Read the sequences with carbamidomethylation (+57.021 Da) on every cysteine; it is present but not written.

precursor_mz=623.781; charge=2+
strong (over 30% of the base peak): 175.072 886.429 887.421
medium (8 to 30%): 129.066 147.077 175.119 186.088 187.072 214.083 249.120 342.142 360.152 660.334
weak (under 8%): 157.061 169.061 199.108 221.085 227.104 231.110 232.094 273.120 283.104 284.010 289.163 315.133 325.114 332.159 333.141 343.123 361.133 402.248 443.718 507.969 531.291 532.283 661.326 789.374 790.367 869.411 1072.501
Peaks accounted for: 147.08 = a2, 157.06 = b2-H2O, 175.07 = b2, 175.12 = y1, 187.07 = int(GQ(deam)), 199.11 = int(Q(deam)P-CO), 214.08 = b3-H2O, 227.10 = int(Q(deam)P), 232.09 = b3, 289.16 = y2, 333.14 = a4, 343.12 = b4-H2O, 361.13 = b4, 402.25 = y3, 443.72 = y7++, 531.29 = y4, 660.33 = y5, 789.37 = y6, 869.41 = y7-NH3, 886.43 = y7, 1072.50 = y9
Candidate: SSGQ(deam)PEEELNR, probability 0.98
Chemical formula: C49H79N15O23; Matched intensity: 53%; Cleavages seen: 9 of 10; Organism: Homo sapiens

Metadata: Taxonomy: Homo sapiens. The peptides come from proteins digested with trypsin. Fragmented using HCD.